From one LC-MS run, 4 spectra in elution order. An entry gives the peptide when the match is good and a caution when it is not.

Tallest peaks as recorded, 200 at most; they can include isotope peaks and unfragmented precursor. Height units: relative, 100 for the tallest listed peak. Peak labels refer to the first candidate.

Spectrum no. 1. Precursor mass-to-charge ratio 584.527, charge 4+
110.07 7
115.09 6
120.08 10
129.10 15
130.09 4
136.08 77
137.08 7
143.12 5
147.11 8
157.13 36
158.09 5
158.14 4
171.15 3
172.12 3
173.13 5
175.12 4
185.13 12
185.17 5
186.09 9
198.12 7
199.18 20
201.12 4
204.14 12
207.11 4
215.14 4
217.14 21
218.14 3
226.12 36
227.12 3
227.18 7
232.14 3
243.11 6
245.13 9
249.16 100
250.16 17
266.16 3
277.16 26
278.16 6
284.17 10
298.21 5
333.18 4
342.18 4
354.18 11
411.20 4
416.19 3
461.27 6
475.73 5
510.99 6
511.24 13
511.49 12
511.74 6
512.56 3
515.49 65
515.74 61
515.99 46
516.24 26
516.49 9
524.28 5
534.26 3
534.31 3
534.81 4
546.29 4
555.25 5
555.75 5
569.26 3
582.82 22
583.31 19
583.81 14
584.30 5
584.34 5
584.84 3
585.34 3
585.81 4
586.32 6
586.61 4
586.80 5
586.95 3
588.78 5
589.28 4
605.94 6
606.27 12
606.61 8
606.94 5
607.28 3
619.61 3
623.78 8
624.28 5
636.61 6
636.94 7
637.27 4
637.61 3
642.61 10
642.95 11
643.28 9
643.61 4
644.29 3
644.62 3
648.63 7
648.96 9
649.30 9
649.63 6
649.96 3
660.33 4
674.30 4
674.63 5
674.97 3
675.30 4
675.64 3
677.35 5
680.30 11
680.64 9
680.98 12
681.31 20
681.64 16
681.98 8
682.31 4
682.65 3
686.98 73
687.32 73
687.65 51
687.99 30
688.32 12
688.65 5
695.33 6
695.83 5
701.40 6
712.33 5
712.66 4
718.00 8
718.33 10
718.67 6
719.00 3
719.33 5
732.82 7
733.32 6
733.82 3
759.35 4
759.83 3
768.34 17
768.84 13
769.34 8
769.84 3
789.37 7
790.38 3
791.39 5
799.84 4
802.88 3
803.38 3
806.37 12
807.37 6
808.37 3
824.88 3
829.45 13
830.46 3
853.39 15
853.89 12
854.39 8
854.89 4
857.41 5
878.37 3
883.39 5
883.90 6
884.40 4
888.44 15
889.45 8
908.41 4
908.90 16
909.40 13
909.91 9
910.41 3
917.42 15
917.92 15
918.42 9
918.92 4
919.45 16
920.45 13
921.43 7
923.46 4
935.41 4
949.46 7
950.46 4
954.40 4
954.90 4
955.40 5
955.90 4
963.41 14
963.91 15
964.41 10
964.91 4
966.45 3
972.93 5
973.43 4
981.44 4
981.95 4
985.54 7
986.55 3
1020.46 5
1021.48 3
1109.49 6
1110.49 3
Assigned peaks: {"110.07": "Imm-H", "129.10": "y1-H2O", "130.09": "y1-NH3", "136.08": "Imm-Y", "137.08": "Imm-Y iso1", "147.11": "y1", "204.14": "y2", "249.16": "a2", "250.16": "a2 iso1", "277.16": "b2", "278.16": "b2 iso1", "333.18": "y3", "354.18": "int PQQ", "411.20": "int PQQG", "416.19": "y11 3+", "461.27": "y4", "512.56": "y14 3+", "515.49": "y19 4+", "515.74": "y19 4+ iso1", "515.99": "y19 4+ iso2", "516.24": "y19 4+ iso3", "524.28": "int PQQGI", "555.25": "y10 2+", "555.75": "y10 2+ iso1", "569.26": "y16 3+", "623.78": "y11 2+", "624.28": "y11 2+ iso1", "677.35": "y6", "686.98": "y19 3+", "687.32": "y19 3+ iso1", "687.65": "y19 3+ iso2", "687.99": "y19 3+ iso3", "732.82": "y13 2+", "733.32": "y13 2+ iso1", "733.82": "y13 2+ iso2", "768.34": "y14 2+", "768.84": "y14 2+ iso1", "769.34": "y14 2+ iso2", "769.84": "y14 2+ iso3", "791.39": "y7", "824.88": "y15 2+", "853.39": "y16 2+", "853.89": "y16 2+ iso1", "854.39": "y16 2+ iso2", "854.89": "y16 2+ iso3", "908.41": "y17-H2O 2+", "908.90": "y17-NH3 2+", "909.40": "y17-NH3 2+ iso1", "909.91": "y17-NH3 2+ iso2", "910.41": "y17-NH3 2+ iso3", "917.42": "y17 2+", "917.92": "y17 2+ iso1", "918.42": "y17 2+ iso2", "918.92": "y17 2+ iso3", "949.46": "y9", "950.46": "y9 iso1", "972.93": "y18-NH3 2+", "973.43": "y18-NH3 2+ iso1", "981.44": "y18 2+", "981.95": "y18 2+ iso1", "1109.49": "y10", "1110.49": "y10 iso1"}
Match: YLPQQGIASMHC[Carbamidomethyl]SANTDKEGK
Match confidence: 99%
Close rivals: none
Intensity explained: 51%; Neutral mass: 2334.079 Da

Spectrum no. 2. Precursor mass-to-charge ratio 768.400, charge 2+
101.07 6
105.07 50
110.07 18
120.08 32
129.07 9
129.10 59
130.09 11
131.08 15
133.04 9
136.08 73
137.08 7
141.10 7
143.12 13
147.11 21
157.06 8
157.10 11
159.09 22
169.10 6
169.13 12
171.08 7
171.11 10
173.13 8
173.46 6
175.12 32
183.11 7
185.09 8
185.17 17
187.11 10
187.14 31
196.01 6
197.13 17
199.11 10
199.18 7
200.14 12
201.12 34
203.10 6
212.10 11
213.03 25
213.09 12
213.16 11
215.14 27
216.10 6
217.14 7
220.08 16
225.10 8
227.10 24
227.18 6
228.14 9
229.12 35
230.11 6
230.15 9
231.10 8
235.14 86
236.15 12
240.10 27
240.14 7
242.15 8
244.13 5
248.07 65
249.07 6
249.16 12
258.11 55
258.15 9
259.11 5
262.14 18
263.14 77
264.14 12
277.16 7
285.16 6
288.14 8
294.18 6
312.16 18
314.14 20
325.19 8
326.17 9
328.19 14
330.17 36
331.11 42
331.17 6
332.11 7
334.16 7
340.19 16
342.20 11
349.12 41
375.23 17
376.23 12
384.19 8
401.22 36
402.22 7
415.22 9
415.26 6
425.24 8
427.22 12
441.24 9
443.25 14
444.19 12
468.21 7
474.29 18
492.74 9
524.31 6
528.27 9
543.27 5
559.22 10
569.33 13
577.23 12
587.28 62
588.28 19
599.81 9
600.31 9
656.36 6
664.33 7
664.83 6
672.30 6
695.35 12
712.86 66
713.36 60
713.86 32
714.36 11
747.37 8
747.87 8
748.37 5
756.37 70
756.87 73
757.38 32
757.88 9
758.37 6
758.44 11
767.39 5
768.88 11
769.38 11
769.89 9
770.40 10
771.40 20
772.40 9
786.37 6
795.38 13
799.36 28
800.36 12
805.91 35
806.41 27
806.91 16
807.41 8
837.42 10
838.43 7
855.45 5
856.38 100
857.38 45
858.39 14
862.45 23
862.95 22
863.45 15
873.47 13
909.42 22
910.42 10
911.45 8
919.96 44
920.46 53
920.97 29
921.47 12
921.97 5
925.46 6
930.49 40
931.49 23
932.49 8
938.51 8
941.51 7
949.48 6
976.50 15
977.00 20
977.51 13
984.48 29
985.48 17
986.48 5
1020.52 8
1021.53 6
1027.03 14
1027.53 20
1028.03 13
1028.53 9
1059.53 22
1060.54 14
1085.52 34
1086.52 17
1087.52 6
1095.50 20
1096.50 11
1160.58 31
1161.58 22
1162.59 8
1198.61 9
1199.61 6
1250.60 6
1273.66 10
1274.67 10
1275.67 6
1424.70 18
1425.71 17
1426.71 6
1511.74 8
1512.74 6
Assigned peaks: {"129.10": "y1-H2O", "130.09": "y1-NH3", "136.08": "Imm-Y", "137.08": "Imm-Y iso1", "147.11": "y1", "235.14": "a2", "236.15": "a2 iso1", "244.13": "y2-H2O", "262.14": "y2", "263.14": "b2", "264.14": "b2 iso1", "375.23": "y3", "474.29": "y4", "758.44": "y7", "873.47": "y8", "930.49": "y9", "931.49": "y9 iso1", "932.49": "y9 iso2", "1059.53": "y10", "1060.54": "y10 iso1", "1160.58": "y11", "1161.58": "y11 iso1", "1162.59": "y11 iso2", "1273.66": "y12", "1274.67": "y12 iso1", "1275.67": "y12 iso2"}
Match: VYLTEGN[Deamidated]GNIVIDK
Match confidence: 98%
Close rivals: none
Intensity explained: 18%; Neutral mass: 1534.785 Da

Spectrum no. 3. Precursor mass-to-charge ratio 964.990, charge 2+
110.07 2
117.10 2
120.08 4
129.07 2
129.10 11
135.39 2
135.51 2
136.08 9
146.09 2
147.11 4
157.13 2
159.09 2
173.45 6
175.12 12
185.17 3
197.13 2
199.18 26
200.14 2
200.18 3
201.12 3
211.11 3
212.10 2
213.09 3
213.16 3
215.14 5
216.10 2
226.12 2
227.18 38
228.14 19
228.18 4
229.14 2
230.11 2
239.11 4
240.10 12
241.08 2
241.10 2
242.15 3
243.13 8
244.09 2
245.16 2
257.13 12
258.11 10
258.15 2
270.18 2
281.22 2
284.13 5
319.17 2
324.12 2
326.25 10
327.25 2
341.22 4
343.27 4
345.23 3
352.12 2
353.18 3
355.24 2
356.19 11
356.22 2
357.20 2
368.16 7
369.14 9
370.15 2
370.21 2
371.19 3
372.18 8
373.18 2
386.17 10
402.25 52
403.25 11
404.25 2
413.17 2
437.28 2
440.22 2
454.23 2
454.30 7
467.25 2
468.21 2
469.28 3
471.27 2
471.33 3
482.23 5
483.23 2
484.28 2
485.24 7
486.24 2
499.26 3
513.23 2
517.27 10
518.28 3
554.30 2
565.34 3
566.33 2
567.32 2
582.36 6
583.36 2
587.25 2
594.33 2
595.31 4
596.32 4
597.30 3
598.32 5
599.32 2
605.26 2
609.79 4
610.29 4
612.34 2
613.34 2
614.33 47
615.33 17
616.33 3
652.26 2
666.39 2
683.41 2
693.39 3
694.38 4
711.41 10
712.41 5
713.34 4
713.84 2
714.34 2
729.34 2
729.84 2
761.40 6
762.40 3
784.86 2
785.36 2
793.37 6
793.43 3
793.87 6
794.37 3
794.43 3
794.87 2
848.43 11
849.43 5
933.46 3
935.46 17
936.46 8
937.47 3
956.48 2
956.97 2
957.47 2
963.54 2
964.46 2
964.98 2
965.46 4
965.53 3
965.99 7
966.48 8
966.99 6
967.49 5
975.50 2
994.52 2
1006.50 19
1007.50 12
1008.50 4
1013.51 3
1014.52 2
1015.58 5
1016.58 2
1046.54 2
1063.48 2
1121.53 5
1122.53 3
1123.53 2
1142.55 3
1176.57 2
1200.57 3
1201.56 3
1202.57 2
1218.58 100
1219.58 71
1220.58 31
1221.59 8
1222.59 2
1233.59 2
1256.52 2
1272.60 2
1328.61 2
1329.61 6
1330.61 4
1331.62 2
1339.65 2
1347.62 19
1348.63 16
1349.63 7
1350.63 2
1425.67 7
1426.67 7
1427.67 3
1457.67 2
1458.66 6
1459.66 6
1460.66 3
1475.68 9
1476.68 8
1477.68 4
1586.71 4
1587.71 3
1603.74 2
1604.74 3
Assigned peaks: {"120.08": "Imm-F", "175.12": "y1", "185.17": "int LV-CO", "199.18": "a2", "200.14": "int VQ-CO", "200.18": "a2 iso1", "213.09": "int PD", "213.16": "int LV", "227.18": "b2", "228.14": "int VQ", "228.18": "b2 iso1", "229.14": "int VQ iso1", "230.11": "int QE-CO", "240.10": "int QE-H2O", "241.10": "int QE-H2O iso1", "257.13": "int QQ", "258.11": "int QE", "284.13": "int PDA", "326.25": "b3", "327.25": "b3 iso1", "341.22": "int LVQ", "345.23": "y3", "356.19": "int VQQ", "357.20": "int VQQ iso1", "368.16": "int QQE-H2O", "386.17": "int QQE", "402.25": "y4", "403.25": "y4 iso1", "404.25": "y4 iso2", "413.17": "int EPDA", "437.28": "b4-NH3", "440.22": "int PN[Deamidated]GGI", "454.30": "b4", "469.28": "int LVQQ", "485.24": "int VQQE", "486.24": "int VQQE iso1", "517.27": "y5", "518.28": "y5 iso1", "565.34": "b5-NH3", "582.36": "b5", "597.30": "y6-NH3", "605.26": "int PDASSF", "609.79": "y12 2+", "610.29": "y12 2+ iso1", "614.33": "y6", "615.33": "y6 iso1", "616.33": "y6 iso2", "683.41": "a6", "693.39": "b6-H2O", "694.38": "b6-NH3", "711.41": "b6", "712.41": "b6 iso1", "729.34": "y14-H2O 2+", "729.84": "y14-H2O 2+ iso1", "761.40": "y7", "762.40": "y7 iso1", "793.37": "y15-H2O 2+", "793.87": "y15-H2O 2+ iso1", "794.37": "y15-H2O 2+ iso2", "794.87": "y15-H2O 2+ iso3", "848.43": "y8", "849.43": "y8 iso1", "935.46": "y9", "936.46": "y9 iso1", "937.47": "y9 iso2", "956.48": "precursor-NH3 2+", "994.52": "b9", "1006.50": "y10", "1007.50": "y10 iso1", "1008.50": "y10 iso2", "1121.53": "y11", "1122.53": "y11 iso1", "1123.53": "y11 iso2", "1200.57": "y12-H2O", "1201.56": "y12-H2O iso1", "1202.57": "y12-H2O iso2", "1218.58": "y12", "1219.58": "y12 iso1", "1220.58": "y12 iso2", "1221.59": "y12 iso3", "1329.61": "y13-H2O", "1330.61": "y13-H2O iso1", "1331.62": "y13-H2O iso2", "1347.62": "y13", "1348.63": "y13 iso1", "1349.63": "y13 iso2", "1350.63": "y13 iso3", "1457.67": "y14-H2O", "1458.66": "y14-NH3", "1459.66": "y14-NH3 iso1", "1460.66": "y14-NH3 iso2", "1475.68": "y14", "1476.68": "y14 iso1", "1477.68": "y14 iso2", "1586.71": "y15-NH3", "1587.71": "y15-NH3 iso1", "1603.74": "y15", "1604.74": "y15 iso1"}
Match: LLVQQEPDASSFPN[Deamidated]GGIR
Match confidence: 90%
Close rivals: LLVQQEPDASSFPN[Deamidated]GGLR (5%)
I/L variants: identical fragment masses.
Intensity explained: 74%; Neutral mass: 1927.965 Da

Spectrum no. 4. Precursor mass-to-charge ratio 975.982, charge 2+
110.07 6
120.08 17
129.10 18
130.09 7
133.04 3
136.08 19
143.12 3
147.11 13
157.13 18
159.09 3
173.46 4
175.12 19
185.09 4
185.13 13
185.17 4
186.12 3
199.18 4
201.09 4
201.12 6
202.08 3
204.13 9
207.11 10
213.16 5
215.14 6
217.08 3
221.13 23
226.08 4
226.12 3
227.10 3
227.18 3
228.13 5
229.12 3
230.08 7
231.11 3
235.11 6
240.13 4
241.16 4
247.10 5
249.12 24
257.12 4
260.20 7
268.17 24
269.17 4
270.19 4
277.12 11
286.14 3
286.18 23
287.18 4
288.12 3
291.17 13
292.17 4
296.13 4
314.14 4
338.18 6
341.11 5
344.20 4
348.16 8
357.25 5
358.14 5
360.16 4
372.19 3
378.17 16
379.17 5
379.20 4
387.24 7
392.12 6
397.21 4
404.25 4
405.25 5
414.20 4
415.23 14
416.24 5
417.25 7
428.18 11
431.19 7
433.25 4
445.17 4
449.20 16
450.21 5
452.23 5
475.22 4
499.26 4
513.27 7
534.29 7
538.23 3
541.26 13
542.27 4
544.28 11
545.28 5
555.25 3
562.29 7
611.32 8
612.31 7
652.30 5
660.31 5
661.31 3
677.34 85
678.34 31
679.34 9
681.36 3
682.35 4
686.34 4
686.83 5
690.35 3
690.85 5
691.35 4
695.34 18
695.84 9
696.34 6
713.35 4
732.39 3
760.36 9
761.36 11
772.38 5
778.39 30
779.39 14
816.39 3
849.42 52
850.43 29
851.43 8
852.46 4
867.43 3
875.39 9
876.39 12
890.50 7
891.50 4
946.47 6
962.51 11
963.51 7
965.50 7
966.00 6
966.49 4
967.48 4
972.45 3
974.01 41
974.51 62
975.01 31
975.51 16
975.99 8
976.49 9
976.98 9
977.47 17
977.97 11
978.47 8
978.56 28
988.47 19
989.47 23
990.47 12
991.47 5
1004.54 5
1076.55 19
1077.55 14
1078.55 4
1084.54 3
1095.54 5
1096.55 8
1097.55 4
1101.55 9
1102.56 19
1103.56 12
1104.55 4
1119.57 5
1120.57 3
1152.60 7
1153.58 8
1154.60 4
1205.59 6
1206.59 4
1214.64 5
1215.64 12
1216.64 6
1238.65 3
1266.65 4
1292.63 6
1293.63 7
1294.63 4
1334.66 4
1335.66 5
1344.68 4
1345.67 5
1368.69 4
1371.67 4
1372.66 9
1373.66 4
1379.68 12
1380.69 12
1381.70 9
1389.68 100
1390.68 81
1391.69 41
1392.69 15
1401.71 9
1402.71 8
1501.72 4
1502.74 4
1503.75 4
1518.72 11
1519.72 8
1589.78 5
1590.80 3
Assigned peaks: -
Match: none found
Neutral mass: 1949.949 Da

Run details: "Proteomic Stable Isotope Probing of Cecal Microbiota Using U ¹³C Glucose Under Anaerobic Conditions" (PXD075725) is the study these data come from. Proteomic stable isotope probing was used to identify active members of mouse cecal microbiota that assimilate carbon from glucose. Cecal microbiota were incubated anaerobically in deoxygenated M9 medium with 100% U-13C glucose, and proteins were analysed by metaproteomics to measure 13C incorporation. Recorded for this sample: organism: mouse cecal microbiota; treatment: 100% U-13C glucose labelling; medium: deoxygenated M9 medium with 0.3 g/L sodium thioglycolate; setting: anaerobic incubation. enzyme=trypsin. The fragmentation method was HCD, and the measurements were made on Orbitrap Fusion Lumos.